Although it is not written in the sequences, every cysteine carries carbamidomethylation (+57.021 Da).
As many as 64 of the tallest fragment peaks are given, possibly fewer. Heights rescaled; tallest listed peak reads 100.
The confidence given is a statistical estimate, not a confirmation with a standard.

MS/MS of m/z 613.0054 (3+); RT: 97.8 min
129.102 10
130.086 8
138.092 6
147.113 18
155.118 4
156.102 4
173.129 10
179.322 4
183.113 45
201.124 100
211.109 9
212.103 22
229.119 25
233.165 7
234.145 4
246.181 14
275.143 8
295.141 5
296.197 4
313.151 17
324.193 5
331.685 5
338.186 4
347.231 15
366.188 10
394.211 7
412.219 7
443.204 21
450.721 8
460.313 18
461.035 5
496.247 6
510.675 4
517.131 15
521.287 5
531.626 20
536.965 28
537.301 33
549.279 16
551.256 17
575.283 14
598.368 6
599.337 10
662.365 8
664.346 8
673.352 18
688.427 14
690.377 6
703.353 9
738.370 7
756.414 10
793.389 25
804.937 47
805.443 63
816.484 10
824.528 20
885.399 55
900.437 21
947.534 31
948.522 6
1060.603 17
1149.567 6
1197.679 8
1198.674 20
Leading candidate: EVPNTVHLMQLDITVK, 0.99
Theoretical neutral mass: 1835.9815 Da
Backbone bonds with an ion: 11 of 15
Source protein: NADH dehydrogenase [ubiquinone] 1 alpha subcomplex subunit 6 (Ndufa6, Q9CQZ5)
Location: 45-60
Residues whose order the peaks leave open: E1-V2, N4-V6, L11-D12
Explained peaks: y1 (147.11); y2 (246.18); y3 (347.23); y4 (460.31); y6 (688.43); y7 (816.48); y8 (947.53); y9 (1060.60); y10 (1197.68); y10^2 (599.34); y13^2 (756.41); y14^2 (804.94); y14^3 (536.97); b2 (229.12); b10 (1149.57); b10^2 (575.28); y1-H2O (129.10); y1-NH3 (130.09); y12-H2O^2 (690.38); b2-H2O (211.11); a2 (201.12); int(PNT-H2O) (295.14); int(PNT) (313.15); int(VPNT) (412.22); int(PNTVH) (549.28); int(PNTVHL) (662.37); y14^3 13C (537.30); y14^2 13C (805.44)

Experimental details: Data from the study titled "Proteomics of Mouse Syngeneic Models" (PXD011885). The biological material was derived from Mus musculus. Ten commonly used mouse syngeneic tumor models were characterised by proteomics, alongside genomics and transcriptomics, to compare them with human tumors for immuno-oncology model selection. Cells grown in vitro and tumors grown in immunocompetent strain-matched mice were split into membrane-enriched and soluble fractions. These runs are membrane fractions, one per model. For digestion, trypsin was used. MS instrument: Q Exactive | fragmentation: HCD.